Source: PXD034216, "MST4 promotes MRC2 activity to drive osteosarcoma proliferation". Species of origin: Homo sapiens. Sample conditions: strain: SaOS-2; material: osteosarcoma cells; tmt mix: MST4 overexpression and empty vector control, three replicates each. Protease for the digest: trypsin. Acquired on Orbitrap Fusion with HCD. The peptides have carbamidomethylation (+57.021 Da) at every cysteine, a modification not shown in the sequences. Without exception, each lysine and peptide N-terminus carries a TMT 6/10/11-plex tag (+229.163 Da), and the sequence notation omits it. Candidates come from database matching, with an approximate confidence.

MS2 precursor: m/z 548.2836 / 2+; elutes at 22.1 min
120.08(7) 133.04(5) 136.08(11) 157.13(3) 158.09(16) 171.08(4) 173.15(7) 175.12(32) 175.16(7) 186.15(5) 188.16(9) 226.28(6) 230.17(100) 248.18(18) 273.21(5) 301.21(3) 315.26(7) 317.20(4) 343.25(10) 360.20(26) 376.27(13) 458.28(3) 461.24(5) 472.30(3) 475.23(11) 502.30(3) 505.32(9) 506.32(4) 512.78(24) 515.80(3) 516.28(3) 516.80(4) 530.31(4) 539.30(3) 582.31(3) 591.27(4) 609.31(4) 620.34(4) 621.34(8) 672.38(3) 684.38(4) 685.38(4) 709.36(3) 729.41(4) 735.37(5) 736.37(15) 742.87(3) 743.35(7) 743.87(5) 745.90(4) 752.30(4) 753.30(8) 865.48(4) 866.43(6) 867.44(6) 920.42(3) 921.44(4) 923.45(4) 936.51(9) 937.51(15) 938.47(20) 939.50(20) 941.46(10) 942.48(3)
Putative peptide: IYDDQGR
Reliability: 95%
Close rivals: none
Modifications: only the fixed ones
Mass error: -3.0 ppm
Intensity explained: 42%
Protein: DNA dC->dU-editing enzyme APOBEC-3G (APOBEC3G, Q9HC16)
Position in protein: 314-320
Taxon: Homo sapiens
Stretches of unproven order: Q5-G6
Peak labels: immonium Y = 136.08; y1-NH3+ = 158.09; y1+ = 175.12; whole tag = 230.17; a1+ = 315.26; b1+ = 343.25; y3+ = 360.20; y4+ = 475.23; b2+ = 506.32; b3+ = 621.34; b4+ = 736.37